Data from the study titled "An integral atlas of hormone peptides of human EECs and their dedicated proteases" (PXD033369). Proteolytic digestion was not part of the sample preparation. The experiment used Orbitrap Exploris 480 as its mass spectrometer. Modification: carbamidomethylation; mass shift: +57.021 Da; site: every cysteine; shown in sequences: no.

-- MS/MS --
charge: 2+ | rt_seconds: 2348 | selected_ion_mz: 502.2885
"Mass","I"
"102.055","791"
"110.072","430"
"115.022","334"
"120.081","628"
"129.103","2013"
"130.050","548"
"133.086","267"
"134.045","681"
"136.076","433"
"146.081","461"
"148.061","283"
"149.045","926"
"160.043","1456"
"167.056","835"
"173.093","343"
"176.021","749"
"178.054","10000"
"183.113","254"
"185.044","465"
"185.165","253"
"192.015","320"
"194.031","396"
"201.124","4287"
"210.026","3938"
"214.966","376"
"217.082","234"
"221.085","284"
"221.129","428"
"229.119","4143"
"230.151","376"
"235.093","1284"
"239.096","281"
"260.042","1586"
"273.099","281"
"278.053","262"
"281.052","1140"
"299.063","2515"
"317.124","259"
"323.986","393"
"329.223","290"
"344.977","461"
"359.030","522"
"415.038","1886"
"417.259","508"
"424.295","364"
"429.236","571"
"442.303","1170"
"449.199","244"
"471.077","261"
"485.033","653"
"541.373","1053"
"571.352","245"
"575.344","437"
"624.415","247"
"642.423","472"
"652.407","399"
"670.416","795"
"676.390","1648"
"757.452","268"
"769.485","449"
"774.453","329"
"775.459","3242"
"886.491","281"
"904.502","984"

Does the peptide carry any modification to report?
No, nothing to report.

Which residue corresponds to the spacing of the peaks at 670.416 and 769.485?
Gap of 99.069 observed, consistent with residue mass 99.068 for valine (V).

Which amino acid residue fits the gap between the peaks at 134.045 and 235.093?
The gap equals 101.048 and corresponds to threonine (T), which has a residue mass of 101.048.

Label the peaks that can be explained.
134.045 y1 +D
235.093 y2 +T
575.344 y5 +KLV
676.390 y6 +T
775.459 y7 +V
904.502 y8 +E
229.119 b2 +VE
429.236 b4 +VT
670.416 b6 +KL
769.485 b7 +V
217.082 y2-18
757.452 y7-18
886.491 y8-18
652.407 b6-18
201.124 a2
642.423 a6
442.303 int. VTKL
102.055 imm. E

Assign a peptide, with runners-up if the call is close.
VEVTKLVTD (confidence 99%)

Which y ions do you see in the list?
y1, y2, y5, y6, y7 and y8.

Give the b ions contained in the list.
b2, b4, b6 and b7.

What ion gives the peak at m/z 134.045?
The ion y1 accounts for m/z 134.045: the last residue (D), charge 1+.

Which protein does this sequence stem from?
Albumin (ALB, P02769, Bos taurus), residues 252 to 260.